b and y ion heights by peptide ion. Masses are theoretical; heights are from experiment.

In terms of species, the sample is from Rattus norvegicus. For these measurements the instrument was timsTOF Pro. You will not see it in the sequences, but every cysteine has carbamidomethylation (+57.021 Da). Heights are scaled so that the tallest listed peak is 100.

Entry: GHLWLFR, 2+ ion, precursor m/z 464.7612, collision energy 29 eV
> 195.09 [43.5] b2+
> 308.17 [40.9] b3+
> 435.27 [34.2] y3+
> 621.35 [96.9] y4+
> 734.43 [100.0] y5+

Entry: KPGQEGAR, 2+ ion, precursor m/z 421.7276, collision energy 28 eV
> 246.16 [81.5] y2+
> 283.18 [41.4] b3+
> 411.24 [54.2] b4+
> 432.22 [54.8] y4+
> 560.28 [45.8] y5+
> 617.30 [100.0] y6+
> 714.35 [70.7] y7+

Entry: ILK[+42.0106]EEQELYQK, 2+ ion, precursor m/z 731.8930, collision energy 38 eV
> 275.17 [78.6] y2+
> 397.28 [61.6] b3+
> 438.23 [75.0] y3+
> 526.32 [38.4] b4+
> 551.32 [17.9] y4+
> 655.37 [8.9] b5+
> 680.36 [48.2] y5+
> 783.42 [52.7] b6+
> 808.42 [44.7] y6+
> 912.47 [33.9] b7+
> 937.46 [45.5] y7+
> 1025.55 [60.7] b8+
> 1066.51 [100.0] y8+
> 1236.61 [58.9] y9+
> 1349.69 [43.8] y10+

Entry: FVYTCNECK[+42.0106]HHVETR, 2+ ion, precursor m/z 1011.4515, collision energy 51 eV
> 276.17 [19.0] y2+
> 405.21 [52.6] y3+
> 410.21 [65.9] b3+
> 504.28 [85.8] y4+
> 511.26 [39.8] b4+
> 641.34 [100.0] y5+
> 671.29 [8.0] b5+
> 778.40 [25.2] y6+
> 785.33 [26.5] b6+
> 914.37 [17.7] b7+
> 948.50 [27.9] y7+
> 1108.53 [16.4] y8+
> 1237.57 [32.3] y9+
> 1351.62 [10.6] y10+
> 1381.57 [9.3] b10+
> 1511.65 [13.3] y11+
> 1518.63 [15.9] b11+

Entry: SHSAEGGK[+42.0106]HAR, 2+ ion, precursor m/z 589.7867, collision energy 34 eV
> 225.10 [30.8] b2+
> 246.16 [10.6] y2+
> 312.13 [10.6] b3+
> 383.17 [32.0] b4+
> 383.21 [8.3] y3+
> 512.21 [12.7] b5+
> 553.32 [14.6] y4+
> 569.23 [15.6] b6+
> 610.34 [25.0] y5+
> 626.25 [14.8] b7+
> 667.36 [52.6] y6+
> 796.36 [9.8] b8+
> 796.41 [23.5] y7+
> 867.44 [61.5] y8+
> 933.42 [11.9] b9+
> 954.48 [100.0] y9+
> 1004.45 [4.4] b10+